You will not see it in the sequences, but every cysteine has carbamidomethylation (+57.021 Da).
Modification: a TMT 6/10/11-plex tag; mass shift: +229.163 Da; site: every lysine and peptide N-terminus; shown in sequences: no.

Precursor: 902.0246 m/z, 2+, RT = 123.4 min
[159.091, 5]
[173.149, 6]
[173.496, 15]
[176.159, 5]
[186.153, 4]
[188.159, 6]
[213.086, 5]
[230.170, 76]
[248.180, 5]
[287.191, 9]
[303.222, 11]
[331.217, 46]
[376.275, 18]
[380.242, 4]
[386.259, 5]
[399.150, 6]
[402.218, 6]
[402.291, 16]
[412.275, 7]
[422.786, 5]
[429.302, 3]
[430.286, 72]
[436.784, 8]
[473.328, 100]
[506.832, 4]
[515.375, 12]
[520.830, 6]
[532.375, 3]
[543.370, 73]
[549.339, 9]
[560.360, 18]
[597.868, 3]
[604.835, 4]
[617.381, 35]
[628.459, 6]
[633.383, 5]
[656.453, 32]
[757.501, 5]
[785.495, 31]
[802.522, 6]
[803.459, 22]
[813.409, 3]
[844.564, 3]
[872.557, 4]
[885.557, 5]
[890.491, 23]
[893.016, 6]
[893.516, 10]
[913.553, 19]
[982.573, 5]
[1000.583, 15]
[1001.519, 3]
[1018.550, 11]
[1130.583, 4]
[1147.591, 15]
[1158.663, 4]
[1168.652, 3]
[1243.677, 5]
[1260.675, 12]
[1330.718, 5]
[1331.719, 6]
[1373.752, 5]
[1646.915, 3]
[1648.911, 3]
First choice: TVIIEQSWGSPK
Posterior probability: 99%
Chemical formula: C77[13C]8H137N17[15N]2O23
Calculated mass: 1802.0344 Da
Error: +0.1 ppm
Intensity explained: 82%
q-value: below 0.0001
Order not shown by the fragments: none
Ion assignments:
[159.091, 5] imm. W
[173.149, 6] n/a
[173.496, 15] n/a
[176.159, 5] n/a
[186.153, 4] n/a
[188.159, 6] n/a
[213.086, 5] n/a
[230.170, 76] whole tag
[248.180, 5] n/a
[287.191, 9] n/a
[303.222, 11] a1
[331.217, 46] b1
[376.275, 18] y1
[380.242, 4] n/a
[386.259, 5] n/a
[399.150, 6] n/a
[402.218, 6] n/a
[402.291, 16] a2
[412.275, 7] b2-H2O
[422.786, 5] n/a
[429.302, 3] n/a
[430.286, 72] b2
[436.784, 8] n/a
[473.328, 100] y2
[506.832, 4] n/a
[515.375, 12] a3
[520.830, 6] n/a
[532.375, 3] n/a
[543.370, 73] b3
[549.339, 9] n/a
[560.360, 18] y3
[597.868, 3] n/a
[604.835, 4] n/a
[617.381, 35] y4
[628.459, 6] a4
[633.383, 5] n/a
[656.453, 32] b4
[757.501, 5] a5
[785.495, 31] b5
[802.522, 6] n/a
[803.459, 22] y5
[813.409, 3] n/a
[844.564, 3] n/a
[872.557, 4] n/a
[885.557, 5] a6
[890.491, 23] y6
[893.016, 6] parent-H2O 2+
[893.516, 10] parent-NH3 2+
[913.553, 19] b6
[982.573, 5] b7-H2O
[1000.583, 15] b7
[1001.519, 3] y7-NH3
[1018.550, 11] y7
[1130.583, 4] n/a
[1147.591, 15] y8
[1158.663, 4] n/a
[1168.652, 3] b8-H2O
[1243.677, 5] b9
[1260.675, 12] y9
[1330.718, 5] b10
[1331.719, 6] b10 iso1
[1373.752, 5] y10
[1646.915, 3] n/a
[1648.911, 3] n/a

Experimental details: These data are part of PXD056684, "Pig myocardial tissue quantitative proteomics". Source species: Sus scrofa domesticus. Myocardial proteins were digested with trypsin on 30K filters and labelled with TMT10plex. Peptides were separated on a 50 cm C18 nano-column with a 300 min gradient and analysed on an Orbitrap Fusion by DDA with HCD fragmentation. Recorded for this sample: strain: Large White; material: myocardial tissue. Enzymatic digestion was performed using trypsin. Precursors were fragmented using HCD; instrument: Orbitrap Fusion.